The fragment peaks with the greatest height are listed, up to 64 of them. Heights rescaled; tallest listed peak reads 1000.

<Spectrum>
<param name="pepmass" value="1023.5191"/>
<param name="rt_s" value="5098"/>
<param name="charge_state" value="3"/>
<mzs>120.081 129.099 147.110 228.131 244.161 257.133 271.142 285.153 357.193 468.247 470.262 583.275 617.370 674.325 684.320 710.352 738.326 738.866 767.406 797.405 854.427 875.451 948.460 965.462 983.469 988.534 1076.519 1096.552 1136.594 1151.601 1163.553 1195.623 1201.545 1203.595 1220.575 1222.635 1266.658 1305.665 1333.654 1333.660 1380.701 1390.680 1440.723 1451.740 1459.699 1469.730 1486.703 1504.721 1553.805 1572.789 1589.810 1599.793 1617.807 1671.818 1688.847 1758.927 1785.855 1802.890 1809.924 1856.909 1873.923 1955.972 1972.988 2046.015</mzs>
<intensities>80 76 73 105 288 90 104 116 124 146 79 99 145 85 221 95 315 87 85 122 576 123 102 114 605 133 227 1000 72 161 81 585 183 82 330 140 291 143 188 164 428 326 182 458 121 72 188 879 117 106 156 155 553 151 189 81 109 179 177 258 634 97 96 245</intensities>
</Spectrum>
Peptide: M(ox)PENLHPLQSGIGNIANAVIEGLTDSSFK
Probability: 0.98
PTMs: oxidation on M1 | Chemical formula: C133H214N36O45S | Calculated mass: 3067.5285 Da | Error: +2.3 ppm | Cleavages seen: 20 of 28 | Neutral mass: 3067.535 Da | Stretches of unproven order: M1-H6, P7-L8, S26-F28
Fragment assignments:
m/z 120.081: Imm-F
m/z 147.110: y(1)
m/z 468.247: y(4)
m/z 583.275: y(5)
m/z 674.325: b(6)-CH4SO
m/z 684.320: y(6)
m/z 738.326: b(6)
m/z 797.405: y(7)
m/z 854.427: y(8)
m/z 948.460: b(8)
m/z 965.462: y(9)-H2O
m/z 983.469: y(9)
m/z 1076.519: b(9)
m/z 1096.552: y(10)
m/z 1163.553: b(10)
m/z 1195.623: y(11)
m/z 1220.575: b(11)
m/z 1266.658: y(12)
m/z 1305.665: a(12)
m/z 1333.660: b(12)
m/z 1380.701: y(13)
m/z 1390.680: b(13)
m/z 1440.723: b(14)-CH4SO
m/z 1451.740: y(14)
m/z 1486.703: b(14)-H2O
m/z 1504.721: b(14)
m/z 1553.805: b(15)-CH4SO
m/z 1589.810: a(15)
m/z 1599.793: b(15)-H2O
m/z 1617.807: b(15)
m/z 1671.818: b(16)-NH3
m/z 1688.847: b(16)
m/z 1785.855: b(17)-NH3
m/z 1802.890: b(17)
m/z 1809.924: b(18)-CH4SO
m/z 1856.909: b(18)-NH3
m/z 1873.923: b(18)
m/z 1955.972: b(19)-NH3
m/z 1972.988: b(19)

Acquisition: The proteins underwent trypsin digestion.